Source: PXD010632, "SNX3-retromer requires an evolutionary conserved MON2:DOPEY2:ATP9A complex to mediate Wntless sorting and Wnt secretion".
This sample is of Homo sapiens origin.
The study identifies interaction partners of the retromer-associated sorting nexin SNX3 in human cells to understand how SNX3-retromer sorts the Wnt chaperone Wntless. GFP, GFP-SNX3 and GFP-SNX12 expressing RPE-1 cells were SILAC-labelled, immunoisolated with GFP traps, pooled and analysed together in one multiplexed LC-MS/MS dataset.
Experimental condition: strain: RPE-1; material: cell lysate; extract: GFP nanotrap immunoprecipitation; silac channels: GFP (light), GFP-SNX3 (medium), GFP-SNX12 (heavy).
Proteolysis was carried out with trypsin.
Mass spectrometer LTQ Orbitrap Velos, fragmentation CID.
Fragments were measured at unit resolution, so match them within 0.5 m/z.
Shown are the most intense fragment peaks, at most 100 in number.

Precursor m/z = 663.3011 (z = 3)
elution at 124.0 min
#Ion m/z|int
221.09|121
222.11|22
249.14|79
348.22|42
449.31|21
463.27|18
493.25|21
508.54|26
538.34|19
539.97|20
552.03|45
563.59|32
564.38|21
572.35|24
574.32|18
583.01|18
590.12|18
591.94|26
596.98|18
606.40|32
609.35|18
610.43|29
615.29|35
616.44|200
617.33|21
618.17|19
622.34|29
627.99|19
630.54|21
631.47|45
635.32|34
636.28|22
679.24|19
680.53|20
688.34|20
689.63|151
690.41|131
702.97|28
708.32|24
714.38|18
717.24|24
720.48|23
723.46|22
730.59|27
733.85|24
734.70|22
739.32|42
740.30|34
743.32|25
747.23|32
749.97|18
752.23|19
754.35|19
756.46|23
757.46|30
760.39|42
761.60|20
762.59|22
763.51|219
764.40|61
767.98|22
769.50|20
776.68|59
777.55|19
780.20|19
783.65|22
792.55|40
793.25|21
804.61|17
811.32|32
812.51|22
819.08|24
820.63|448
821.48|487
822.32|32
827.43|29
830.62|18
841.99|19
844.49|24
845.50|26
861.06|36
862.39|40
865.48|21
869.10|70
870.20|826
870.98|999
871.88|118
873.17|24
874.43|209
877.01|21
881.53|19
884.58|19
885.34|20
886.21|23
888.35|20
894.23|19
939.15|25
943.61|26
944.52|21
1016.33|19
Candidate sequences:
* TFVDFFSQC[Carbamidomethyl]LHEEYR[Label:13C(6)15N(4)] (secure, 99%)
Elemental formula: C84[13C]6H124N18[15N]4O27S
Monoisotopic mass: 1986.8810 Da
Mass error: +0.3 ppm
Explained intensity: 35%
Backbone bonds with an ion: 7 of 14
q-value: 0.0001
Taxon: Homo sapiens
Measured neutral mass: 1986.881 Da
Marked peaks: 221.09 [a2], 249.14 [b2], 606.40 [y4], 610.43 [b5], 616.44 [y9²⁺], 689.63 [y10²⁺], 743.32 [y5], 757.46 [b6], 763.51 [y11²⁺], 820.63 [y12²⁺ or b13²⁺], 844.49 [b7], 870.20 [y13²⁺]